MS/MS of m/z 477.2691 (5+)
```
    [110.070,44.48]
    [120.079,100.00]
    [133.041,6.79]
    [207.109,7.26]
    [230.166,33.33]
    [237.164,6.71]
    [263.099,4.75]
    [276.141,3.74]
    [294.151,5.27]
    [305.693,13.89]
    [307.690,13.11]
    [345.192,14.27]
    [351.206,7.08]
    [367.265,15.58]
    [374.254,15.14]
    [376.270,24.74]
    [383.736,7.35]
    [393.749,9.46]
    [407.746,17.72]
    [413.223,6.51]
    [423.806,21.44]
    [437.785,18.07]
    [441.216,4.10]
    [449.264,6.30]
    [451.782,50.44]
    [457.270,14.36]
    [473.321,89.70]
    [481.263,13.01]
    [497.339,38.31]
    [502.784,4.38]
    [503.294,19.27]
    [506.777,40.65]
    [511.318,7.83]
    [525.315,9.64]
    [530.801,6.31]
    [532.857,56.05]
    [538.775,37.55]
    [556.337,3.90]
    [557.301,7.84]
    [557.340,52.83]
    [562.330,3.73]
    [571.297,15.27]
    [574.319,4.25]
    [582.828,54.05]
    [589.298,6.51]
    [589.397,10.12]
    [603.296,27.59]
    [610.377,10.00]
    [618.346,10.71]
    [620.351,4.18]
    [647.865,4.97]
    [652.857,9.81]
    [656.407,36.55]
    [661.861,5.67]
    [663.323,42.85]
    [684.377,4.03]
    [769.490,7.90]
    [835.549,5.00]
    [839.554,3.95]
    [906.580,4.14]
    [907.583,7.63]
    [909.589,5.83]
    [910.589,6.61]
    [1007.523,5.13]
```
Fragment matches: 376.270 (y1 +K(tmt)), 473.321 (y2 +P), 237.164 (y2++), 610.377 (y3 +H), 305.693 (y3++), 383.736 (y5++ +GV), 457.270 (y6++ +F), 530.801 (y7++ +F), 574.319 (y8++ +S), 345.192 (b1 +(tmt)-D), 451.782 (b4++ +LSK(tmt)), 525.315 (b5++ +F), 582.828 (b6++ +D), 618.346 (b7++ +A), 661.861 (b8++ +S), 652.857 (b8-H2O++), 263.099 (internal FD), 294.151 (internal GVH), 441.216 (internal FGVH), 620.351 (internal K(tmt)FD), 110.070 (H immonium), 120.079 (F immonium), 230.166 (whole tag)
Peptide call: (tmt)-DLSK(tmt)FDASFFGVHPK(tmt)
Confidence: confident, 99%
Not ruled out: none in contention
Modifications: a TMT 6/10/11-plex tag on the N-terminus, a TMT 6/10/11-plex tag on K4 and a TMT 6/10/11-plex tag on K15 | Monoisotopic mass: 2381.3352 Da | Mass error: -10.9 ppm | Intensity explained: 46% | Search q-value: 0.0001 | From protein: Fatty acid synthase (Fasn, P19096) | Residues: 56-70 | Organism: Mus musculus | Measured neutral mass: 2381.309 Da

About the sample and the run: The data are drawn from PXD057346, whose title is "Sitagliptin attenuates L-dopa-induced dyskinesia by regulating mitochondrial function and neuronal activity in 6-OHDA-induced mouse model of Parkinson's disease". Species of origin: Mus musculus. Experimental condition: run type: fraction series; material: striatum; mixed conditions: vehicle + L-dopa and sitagliptin + L-dopa; fraction: fraction 01. Enzyme used for proteolysis: trypsin. Instrument and fragmentation method: Orbitrap Exploris 240, HCD.